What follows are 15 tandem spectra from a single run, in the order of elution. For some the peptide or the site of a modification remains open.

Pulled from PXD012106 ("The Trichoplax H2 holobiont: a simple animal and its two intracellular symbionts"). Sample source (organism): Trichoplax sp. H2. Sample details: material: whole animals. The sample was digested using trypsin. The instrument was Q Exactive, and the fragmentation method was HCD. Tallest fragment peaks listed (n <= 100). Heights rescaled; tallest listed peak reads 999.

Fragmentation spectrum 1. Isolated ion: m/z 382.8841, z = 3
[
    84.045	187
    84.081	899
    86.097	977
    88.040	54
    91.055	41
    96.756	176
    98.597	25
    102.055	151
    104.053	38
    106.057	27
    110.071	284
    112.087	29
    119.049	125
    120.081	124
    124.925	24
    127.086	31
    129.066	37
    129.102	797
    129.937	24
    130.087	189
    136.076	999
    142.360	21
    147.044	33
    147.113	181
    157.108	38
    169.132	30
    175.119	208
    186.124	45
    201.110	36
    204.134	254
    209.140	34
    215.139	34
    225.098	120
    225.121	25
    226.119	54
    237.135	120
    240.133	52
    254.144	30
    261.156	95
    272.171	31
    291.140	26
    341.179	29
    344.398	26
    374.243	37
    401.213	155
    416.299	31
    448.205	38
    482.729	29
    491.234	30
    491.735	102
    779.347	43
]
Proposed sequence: unassigned

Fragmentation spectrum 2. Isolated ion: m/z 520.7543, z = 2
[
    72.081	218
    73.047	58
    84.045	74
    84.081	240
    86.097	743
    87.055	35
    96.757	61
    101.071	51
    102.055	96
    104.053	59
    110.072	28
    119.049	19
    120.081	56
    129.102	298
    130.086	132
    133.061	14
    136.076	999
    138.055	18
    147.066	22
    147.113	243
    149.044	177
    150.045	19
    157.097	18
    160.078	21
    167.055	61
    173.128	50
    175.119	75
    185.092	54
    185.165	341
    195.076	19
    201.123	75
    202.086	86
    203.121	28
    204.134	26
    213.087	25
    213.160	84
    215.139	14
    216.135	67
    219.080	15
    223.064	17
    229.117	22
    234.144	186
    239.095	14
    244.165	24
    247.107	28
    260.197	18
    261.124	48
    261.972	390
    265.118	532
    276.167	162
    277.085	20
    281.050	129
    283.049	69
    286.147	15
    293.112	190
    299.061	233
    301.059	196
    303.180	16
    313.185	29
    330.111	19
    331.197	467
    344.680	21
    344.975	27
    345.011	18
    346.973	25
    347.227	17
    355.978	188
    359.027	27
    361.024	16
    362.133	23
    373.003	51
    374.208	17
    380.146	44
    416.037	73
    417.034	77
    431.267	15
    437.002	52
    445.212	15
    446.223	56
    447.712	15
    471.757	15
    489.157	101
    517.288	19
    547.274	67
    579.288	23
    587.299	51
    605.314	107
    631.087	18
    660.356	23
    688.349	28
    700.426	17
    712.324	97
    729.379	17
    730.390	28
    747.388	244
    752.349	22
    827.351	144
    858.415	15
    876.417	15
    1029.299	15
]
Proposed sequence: YESLTDPSK at M+1
Confidence in the match: very likely
Mods: none | Calculated monoisotopic mass: 1038.4870 Da
Annotation:
imm E-H2O: 84.045
imm K-NH3: 84.081
imm L/I: 86.097
imm E: 102.055
y1-H2O: 129.102
y1-NH3: 130.086
imm Y: 136.076
y1: 147.113
internal-PS-CO: 157.097
internal-SL-CO: 173.128
internal-PS: 185.092
internal-SL: 201.123
internal-DP: 213.087
internal-LT: 215.139
y2-H2O: 216.135
y2: 234.144
a2: 265.118
b2: 293.112
y3-H2O: 313.185
y3: 331.197
b3-H2O: 362.133
b3: 380.146
y4: 446.223
y5: 547.274
y6: 660.356
y7-H2O: 729.379
y7: 747.388
y8-H2O: 858.415
y8: 876.417

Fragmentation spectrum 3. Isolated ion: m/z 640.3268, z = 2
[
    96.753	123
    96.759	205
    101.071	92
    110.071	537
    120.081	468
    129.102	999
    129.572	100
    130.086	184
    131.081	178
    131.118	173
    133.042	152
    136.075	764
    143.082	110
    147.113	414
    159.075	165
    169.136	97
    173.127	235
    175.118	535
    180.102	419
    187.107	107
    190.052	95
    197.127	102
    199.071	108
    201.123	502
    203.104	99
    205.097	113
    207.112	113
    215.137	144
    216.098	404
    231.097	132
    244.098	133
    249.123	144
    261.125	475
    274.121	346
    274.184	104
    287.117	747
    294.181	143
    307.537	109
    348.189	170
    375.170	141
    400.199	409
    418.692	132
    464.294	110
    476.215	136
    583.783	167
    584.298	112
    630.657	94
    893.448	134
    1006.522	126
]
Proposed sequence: no peptide assigned

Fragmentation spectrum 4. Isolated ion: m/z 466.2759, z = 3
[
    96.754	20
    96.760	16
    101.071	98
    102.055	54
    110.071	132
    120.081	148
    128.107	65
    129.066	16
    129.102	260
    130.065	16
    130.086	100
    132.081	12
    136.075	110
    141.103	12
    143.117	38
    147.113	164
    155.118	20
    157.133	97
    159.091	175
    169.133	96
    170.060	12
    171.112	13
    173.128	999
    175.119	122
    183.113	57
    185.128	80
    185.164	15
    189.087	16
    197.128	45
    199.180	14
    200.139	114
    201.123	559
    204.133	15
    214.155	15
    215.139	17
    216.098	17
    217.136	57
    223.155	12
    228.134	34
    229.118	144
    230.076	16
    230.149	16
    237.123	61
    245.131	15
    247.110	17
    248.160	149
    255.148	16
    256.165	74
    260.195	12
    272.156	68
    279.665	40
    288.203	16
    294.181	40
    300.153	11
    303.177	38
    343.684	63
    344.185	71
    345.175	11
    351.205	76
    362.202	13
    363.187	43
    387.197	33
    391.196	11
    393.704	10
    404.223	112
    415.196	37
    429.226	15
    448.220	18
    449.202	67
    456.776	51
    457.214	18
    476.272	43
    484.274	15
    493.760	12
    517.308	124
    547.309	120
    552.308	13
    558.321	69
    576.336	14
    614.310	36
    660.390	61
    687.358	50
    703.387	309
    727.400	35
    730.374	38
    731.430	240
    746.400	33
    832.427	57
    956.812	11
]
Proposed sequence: no confident match

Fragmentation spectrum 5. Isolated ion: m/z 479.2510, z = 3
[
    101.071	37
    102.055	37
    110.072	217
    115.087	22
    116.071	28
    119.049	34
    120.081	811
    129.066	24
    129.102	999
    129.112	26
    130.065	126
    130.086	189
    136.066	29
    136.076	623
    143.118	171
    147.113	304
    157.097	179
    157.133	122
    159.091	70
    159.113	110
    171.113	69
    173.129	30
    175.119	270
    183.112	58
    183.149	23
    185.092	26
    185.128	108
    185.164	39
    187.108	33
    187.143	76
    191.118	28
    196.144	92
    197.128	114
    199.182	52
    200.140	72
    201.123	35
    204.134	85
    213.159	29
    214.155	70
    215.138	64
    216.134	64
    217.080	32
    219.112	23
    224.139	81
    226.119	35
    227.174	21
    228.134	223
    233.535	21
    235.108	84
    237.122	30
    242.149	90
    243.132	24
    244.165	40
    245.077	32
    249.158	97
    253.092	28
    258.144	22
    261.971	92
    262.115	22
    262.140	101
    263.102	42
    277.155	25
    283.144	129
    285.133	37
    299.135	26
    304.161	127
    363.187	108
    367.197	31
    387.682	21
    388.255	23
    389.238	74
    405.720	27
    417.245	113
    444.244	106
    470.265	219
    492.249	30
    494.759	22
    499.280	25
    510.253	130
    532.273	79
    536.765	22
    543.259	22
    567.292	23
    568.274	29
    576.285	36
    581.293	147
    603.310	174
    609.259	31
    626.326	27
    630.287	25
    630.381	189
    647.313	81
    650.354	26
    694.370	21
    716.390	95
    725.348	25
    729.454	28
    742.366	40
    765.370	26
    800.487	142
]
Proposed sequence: SKLDPSNLAFTDK
Confidence in the match: very likely
Mods: none | Calculated monoisotopic mass: 1434.7355 Da | From protein: Gamma-butyrobetaine dioxygenase (TRIADDRAFT_38529, B3SDF1)
Annotation:
imm F: 120.081
y1-H2O: 129.102
y1-NH3: 130.086
y1: 147.113
b2: 216.134
y2: 262.140
internal-PSN: 299.135
y3: 363.187
b4: 444.244
y4-H2O: 492.249
y4: 510.253
y5: 581.293
y6: 694.370
b7-NH3: 725.348
b7: 742.366

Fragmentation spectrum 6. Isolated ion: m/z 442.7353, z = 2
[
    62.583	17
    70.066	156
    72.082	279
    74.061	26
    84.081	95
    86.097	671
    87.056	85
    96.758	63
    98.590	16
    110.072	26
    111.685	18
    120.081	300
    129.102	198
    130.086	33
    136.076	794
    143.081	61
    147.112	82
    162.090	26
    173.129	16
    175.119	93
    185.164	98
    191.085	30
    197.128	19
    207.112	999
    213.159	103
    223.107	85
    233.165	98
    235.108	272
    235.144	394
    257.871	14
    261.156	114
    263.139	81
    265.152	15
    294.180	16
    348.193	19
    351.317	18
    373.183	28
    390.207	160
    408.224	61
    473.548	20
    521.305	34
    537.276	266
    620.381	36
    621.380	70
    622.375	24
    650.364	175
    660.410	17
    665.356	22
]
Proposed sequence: SFLFTNR
Confidence in the match: long shot
Annotation:
imm T: 74.061
imm L/I: 86.097
imm N: 87.056
imm F: 120.081
y1: 175.119
a2: 207.112
b2: 235.108
b3: 348.193
y3-NH3: 373.183
y3: 390.207
y4: 537.276
y5: 650.364

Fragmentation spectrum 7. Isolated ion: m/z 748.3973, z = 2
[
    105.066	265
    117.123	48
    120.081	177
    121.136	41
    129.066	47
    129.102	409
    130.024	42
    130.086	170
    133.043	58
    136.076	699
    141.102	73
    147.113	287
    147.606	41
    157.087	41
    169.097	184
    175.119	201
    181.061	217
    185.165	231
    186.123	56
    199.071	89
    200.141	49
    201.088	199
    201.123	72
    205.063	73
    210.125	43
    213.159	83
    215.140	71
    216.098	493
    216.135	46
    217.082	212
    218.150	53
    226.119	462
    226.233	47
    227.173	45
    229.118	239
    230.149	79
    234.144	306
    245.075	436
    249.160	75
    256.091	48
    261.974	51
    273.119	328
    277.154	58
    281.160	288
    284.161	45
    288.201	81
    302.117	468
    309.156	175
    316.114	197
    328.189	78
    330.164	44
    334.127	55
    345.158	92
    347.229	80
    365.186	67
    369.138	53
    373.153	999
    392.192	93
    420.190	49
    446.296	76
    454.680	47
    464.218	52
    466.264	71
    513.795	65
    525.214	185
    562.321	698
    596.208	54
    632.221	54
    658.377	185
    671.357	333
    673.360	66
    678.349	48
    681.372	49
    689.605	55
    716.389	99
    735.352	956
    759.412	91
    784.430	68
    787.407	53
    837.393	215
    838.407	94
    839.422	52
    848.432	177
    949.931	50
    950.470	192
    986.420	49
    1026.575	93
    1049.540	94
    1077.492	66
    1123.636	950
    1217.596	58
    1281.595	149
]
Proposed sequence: no peptide assigned

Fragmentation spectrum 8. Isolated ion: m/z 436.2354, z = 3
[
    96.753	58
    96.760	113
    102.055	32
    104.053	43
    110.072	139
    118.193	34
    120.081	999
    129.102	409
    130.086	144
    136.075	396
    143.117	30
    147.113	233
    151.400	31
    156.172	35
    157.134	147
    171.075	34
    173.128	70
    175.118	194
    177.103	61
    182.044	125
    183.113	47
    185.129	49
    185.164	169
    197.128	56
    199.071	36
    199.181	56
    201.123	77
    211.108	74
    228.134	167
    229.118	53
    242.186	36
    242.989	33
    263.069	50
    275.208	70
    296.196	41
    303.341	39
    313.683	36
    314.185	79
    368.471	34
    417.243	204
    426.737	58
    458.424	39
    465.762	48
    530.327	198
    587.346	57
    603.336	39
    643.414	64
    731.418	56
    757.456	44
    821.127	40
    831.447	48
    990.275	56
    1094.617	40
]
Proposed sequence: unknown

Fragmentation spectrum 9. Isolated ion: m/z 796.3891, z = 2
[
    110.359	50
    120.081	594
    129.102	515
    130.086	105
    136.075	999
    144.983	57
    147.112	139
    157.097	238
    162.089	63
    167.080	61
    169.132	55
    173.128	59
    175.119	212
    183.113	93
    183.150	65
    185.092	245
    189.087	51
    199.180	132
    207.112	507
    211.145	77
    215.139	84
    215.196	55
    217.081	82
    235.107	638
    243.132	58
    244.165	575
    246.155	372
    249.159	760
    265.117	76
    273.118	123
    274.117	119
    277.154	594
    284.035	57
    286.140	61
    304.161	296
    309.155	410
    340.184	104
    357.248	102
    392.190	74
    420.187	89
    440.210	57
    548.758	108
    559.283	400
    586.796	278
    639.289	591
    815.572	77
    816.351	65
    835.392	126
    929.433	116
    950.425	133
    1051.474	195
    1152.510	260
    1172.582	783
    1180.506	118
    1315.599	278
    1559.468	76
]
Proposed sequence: FSGQPLESEEMLPK
Confidence in the match: likely
Annotation:
imm F: 120.081
y1-H2O: 129.102
y1-NH3: 130.086
y1: 147.112
a2: 207.112
b2: 235.107
y2: 244.165
internal-SGQ: 273.118
b3-H2O: 274.117
internal-PLE: 340.184
y3: 357.248
a4: 392.190
b4: 420.187
y10++: 586.796
y10: 1172.582

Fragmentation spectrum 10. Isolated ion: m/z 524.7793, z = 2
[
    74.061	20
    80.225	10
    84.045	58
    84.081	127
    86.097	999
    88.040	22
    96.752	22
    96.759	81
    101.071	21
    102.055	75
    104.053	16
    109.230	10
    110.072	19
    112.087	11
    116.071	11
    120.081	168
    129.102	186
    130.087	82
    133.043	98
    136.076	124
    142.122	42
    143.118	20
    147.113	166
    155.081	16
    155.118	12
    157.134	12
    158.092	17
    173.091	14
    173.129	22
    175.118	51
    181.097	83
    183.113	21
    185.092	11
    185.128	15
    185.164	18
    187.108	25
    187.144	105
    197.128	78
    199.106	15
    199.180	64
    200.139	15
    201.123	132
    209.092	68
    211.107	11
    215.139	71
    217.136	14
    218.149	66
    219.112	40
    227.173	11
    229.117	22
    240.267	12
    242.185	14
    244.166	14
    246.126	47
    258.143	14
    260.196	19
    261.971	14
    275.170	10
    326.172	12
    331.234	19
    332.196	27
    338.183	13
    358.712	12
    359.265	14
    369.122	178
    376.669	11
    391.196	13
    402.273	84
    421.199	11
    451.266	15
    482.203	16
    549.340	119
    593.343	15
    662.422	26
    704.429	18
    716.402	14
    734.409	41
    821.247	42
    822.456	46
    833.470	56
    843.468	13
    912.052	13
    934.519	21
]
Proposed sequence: EPC[Carbamidomethyl]LFALAK
Confidence in the match: near certain
Mods: carbamidomethylation on C3 | Calculated monoisotopic mass: 1047.5423 Da | From protein: Protein MON2 homolog (TRIADDRAFT_19890, B3RIM7)
Annotation:
imm E-H2O: 84.045
imm K-NH3: 84.081
imm L/I: 86.097
a1: 102.055
imm F: 120.081
y1-H2O: 129.102
y1-NH3: 130.087
imm C(cam): 133.043
y1: 147.113
internal-AL-CO: 157.134
internal-AL: 185.128
a2: 199.106
y2-H2O: 200.139
y2-NH3: 201.123
b2-H2O: 209.092
y2: 218.149
internal-FA: 219.112
y5++: 275.170
y3: 331.234
internal-LFA: 332.196
b3-H2O: 369.122
y4: 402.273
b4-H2O: 482.203
y5: 549.340
y6: 662.422
y7: 822.456

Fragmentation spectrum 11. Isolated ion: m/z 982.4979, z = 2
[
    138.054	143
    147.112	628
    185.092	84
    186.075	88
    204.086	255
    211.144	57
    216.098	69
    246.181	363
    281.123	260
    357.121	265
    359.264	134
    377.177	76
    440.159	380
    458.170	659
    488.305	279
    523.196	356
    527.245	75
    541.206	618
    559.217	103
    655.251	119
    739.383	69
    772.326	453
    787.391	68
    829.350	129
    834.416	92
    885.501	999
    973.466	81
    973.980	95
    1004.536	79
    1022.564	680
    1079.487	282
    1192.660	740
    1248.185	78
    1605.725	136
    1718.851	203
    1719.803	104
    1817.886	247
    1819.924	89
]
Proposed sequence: unidentified

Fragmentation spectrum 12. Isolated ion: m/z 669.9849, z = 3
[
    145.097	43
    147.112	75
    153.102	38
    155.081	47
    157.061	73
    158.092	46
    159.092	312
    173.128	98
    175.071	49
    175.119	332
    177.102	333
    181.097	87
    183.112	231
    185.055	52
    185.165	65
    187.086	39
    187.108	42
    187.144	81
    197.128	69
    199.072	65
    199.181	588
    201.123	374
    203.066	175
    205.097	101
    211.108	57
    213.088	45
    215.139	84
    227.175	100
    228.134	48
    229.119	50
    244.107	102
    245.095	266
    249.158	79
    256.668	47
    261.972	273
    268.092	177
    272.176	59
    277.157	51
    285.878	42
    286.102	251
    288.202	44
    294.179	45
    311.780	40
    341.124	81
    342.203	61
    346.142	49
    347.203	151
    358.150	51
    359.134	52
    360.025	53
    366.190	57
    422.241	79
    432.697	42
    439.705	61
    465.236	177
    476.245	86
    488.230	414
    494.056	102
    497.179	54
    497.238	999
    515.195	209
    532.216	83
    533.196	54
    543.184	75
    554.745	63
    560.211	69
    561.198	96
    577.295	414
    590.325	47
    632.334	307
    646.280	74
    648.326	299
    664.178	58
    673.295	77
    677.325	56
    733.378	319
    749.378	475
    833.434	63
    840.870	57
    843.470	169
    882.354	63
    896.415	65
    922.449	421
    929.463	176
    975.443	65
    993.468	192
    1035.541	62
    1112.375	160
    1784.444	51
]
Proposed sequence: not identified

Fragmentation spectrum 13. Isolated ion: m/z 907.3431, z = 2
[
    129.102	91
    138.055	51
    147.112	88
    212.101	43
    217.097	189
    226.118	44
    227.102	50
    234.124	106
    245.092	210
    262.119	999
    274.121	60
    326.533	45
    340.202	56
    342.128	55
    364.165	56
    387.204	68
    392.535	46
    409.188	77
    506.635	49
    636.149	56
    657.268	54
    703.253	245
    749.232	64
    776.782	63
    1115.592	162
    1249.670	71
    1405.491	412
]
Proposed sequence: not identified

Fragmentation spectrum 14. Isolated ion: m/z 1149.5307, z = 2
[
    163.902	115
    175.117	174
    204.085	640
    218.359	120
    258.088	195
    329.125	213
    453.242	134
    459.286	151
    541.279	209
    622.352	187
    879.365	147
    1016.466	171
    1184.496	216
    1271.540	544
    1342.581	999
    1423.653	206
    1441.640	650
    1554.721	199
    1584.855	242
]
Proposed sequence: no reliable match

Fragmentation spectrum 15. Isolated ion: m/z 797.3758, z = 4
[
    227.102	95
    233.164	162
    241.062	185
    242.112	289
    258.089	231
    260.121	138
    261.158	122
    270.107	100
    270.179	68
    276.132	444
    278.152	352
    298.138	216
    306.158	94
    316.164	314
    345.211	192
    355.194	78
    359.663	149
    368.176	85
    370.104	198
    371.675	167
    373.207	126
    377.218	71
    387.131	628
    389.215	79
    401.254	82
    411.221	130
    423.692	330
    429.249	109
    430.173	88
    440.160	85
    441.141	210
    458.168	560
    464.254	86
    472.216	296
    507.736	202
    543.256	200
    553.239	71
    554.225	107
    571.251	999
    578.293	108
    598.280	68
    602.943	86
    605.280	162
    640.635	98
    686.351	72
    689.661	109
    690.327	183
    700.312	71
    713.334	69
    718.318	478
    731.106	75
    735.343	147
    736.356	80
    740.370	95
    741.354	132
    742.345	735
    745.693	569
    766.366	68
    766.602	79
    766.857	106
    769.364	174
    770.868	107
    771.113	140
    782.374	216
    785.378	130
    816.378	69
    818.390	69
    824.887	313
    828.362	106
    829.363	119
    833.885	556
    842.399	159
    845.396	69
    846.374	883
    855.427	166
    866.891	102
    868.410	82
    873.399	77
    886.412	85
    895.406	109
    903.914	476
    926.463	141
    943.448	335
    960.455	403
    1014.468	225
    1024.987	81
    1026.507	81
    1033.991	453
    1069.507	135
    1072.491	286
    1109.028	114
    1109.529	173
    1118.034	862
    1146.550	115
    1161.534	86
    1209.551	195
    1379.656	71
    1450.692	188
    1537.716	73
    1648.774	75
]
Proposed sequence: not identified